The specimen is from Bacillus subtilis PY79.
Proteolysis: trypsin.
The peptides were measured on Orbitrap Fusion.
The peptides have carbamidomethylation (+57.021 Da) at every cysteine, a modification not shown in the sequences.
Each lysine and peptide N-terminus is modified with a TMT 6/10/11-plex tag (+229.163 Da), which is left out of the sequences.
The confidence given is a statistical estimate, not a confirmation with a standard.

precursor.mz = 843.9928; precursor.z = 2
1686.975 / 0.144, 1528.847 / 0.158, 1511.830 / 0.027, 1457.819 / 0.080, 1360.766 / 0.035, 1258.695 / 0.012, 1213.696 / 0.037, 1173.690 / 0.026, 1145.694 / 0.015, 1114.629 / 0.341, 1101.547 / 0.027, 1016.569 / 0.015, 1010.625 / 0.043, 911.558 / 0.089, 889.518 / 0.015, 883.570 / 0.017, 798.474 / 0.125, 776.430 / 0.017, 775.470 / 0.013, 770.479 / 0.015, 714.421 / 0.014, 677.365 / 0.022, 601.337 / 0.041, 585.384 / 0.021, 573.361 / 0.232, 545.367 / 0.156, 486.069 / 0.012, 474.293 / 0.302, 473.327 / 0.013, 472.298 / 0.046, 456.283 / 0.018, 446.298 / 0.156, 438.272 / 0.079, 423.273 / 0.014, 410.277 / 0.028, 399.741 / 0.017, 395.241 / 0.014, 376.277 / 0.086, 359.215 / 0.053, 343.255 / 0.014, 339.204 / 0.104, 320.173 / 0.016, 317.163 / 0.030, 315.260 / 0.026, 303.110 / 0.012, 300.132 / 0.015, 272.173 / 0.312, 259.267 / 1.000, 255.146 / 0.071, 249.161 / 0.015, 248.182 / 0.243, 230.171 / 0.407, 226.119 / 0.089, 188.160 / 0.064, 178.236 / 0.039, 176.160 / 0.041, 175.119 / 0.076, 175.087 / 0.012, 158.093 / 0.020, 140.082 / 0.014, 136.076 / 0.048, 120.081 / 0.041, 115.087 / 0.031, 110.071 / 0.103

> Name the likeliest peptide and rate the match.
PFVPQLVYIEPR (0.99)

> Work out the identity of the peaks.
{"imm F": 120.081, "imm Y": 136.076, "y1-NH3": 158.093, "y1": 175.119, "internal PQ": 226.119, "tag ion": 230.171, "y2-NH3": 255.146, "y2": 272.173, "internal PQL": 339.204, "internal VPQL": 438.272, "a2": 446.298, "b2-H2O": 456.283, "b2": 474.293, "a3": 545.367, "b3": 573.361, "internal PQLVY": 601.337, "y5": 677.365, "internal PQLVYI": 714.421, "a5": 770.479, "y6": 776.430, "b5": 798.474, "y7": 889.518, "b6": 911.558, "b7": 1010.625, "y9": 1114.629, "a8": 1145.694, "b8": 1173.690, "y10": 1213.696, "y11": 1360.766, "precursor": 1686.975}

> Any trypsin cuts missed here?
Zero missed sites.